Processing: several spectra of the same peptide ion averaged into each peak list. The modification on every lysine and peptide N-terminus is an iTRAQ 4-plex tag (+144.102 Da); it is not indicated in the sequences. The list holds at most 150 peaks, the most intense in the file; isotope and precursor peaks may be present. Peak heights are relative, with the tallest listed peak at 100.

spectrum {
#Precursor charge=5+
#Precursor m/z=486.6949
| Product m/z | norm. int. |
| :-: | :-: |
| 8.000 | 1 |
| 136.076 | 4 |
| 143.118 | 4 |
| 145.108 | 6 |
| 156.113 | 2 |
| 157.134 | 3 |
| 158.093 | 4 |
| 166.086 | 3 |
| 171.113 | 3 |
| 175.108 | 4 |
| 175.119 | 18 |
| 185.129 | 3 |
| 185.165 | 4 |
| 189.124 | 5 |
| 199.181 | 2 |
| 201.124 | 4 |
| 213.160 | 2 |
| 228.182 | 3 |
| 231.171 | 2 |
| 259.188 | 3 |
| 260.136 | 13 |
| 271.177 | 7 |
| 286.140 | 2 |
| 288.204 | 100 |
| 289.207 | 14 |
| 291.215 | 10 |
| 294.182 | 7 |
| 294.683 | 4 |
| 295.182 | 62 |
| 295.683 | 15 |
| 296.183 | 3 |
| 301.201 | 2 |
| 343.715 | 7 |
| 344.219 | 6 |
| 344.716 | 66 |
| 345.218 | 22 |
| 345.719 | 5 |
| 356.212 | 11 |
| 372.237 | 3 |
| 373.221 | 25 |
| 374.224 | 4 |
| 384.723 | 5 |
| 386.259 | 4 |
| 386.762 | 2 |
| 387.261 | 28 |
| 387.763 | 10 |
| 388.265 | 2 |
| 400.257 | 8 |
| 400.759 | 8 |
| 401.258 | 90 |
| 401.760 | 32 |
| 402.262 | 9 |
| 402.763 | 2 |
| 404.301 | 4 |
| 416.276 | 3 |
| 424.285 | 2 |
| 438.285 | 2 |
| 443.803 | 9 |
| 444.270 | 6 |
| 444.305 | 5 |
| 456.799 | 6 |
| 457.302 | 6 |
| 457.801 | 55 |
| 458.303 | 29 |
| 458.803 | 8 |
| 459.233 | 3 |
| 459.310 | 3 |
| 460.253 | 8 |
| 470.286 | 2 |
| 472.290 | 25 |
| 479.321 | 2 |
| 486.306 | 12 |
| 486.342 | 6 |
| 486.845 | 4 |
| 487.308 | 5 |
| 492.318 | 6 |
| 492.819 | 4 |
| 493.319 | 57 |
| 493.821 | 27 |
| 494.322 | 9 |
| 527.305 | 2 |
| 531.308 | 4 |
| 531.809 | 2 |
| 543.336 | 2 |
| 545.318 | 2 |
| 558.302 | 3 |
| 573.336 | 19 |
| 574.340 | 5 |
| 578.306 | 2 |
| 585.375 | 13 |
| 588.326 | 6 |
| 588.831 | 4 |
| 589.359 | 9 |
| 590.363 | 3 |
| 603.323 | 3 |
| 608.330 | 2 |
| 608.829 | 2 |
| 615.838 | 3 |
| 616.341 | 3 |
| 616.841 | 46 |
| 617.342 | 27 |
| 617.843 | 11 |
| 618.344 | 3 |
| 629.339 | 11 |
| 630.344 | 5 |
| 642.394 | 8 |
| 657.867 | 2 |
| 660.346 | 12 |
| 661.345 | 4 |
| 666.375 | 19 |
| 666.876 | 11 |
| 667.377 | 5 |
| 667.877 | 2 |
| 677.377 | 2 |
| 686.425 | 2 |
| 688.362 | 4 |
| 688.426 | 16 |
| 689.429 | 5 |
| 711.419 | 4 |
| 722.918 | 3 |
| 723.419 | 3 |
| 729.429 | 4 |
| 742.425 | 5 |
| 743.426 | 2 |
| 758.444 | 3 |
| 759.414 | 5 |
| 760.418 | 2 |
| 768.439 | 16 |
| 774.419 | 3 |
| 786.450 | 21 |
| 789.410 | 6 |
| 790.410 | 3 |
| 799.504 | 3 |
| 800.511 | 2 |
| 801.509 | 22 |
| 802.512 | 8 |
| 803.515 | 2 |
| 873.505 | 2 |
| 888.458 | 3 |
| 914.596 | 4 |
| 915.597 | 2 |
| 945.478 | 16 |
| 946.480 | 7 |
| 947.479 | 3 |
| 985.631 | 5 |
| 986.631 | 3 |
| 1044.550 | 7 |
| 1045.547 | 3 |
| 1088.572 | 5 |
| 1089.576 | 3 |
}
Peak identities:
- y2+, 288.204
- b5++, 401.258
- b4++, 344.716
- b3++, 295.182
- b7++, 493.319
- b6++, 457.801
- y10++, 616.841
- b5++ isotope, 401.760
- b6++ isotope, 458.303
- y10++ isotope, 617.342
- b7++ isotope, 493.821
- b4++ isotope, 345.218
- b5+, 801.509
- y11++, 666.375
- y5+, 573.336
- y1+, 175.119
- b4+, 688.426
- b3++ isotope, 295.683
- y2+ isotope, 289.207
- y11++ isotope, 666.876
- y10++ 2nd isotope, 617.843
- b7++ 2nd isotope, 494.322
- b5++ 2nd isotope, 402.262
- b3+, 589.359
- b5+ isotope, 802.512
- y4+, 460.253
- b6++ 2nd isotope, 458.803
- y2-NH3+, 271.177
- cleaved tag, 145.108
- y9++, 588.326
- GNK internal, 444.270
- y7+, 789.410
- b7+, 985.631
- b4+ isotope, 689.429
- b4++ 2nd isotope, 345.719
- KDV internal, 487.308
- y5+ isotope, 574.340
- y11++ 2nd isotope, 667.377
- VI-CO internal, 185.165
- y1-NH3+, 158.093
- b6+, 914.596
- y9++ isotope, 588.831
- LG-CO internal, 143.118
- y8++, 531.308
- y6+, 688.362
- y12++ isotope, 723.419
- b7+ isotope, 986.631
- LG internal, 171.113
- b3++ 2nd isotope, 296.183
- y12++, 722.918
- b3+ isotope, 590.363
- b6++ 3rd isotope, 459.310
- NKTD internal, 603.323
- IA internal, 185.129
- IA-CO internal, 157.134
- y7+ isotope, 790.410
- y10++ 3rd isotope, 618.344
- DLG internal, 286.140
- VGNK internal, 543.336
- GNKT internal, 545.318
- y10-NH3++, 608.330
- y10-NH3++ isotope, 608.829
- y8++ isotope, 531.809
- b5+ 2nd isotope, 803.515
- b6+ isotope, 915.597
- y11++ 3rd isotope, 667.877
- b5++ 3rd isotope, 402.763
- y11-NH3++, 657.867
- VI internal, 213.160
Rank 1: GKDVIIALVGNKTDLGDLR
ID confidence: 99%
Modifications: only the fixed ones
Elemental formula: C99[13C]9H189N28[15N]3O31
Intensity explained: 67%
Bonds covered: 15 of 18

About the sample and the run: Sample species: Plasmodium falciparum. Fragmentation method: HCD.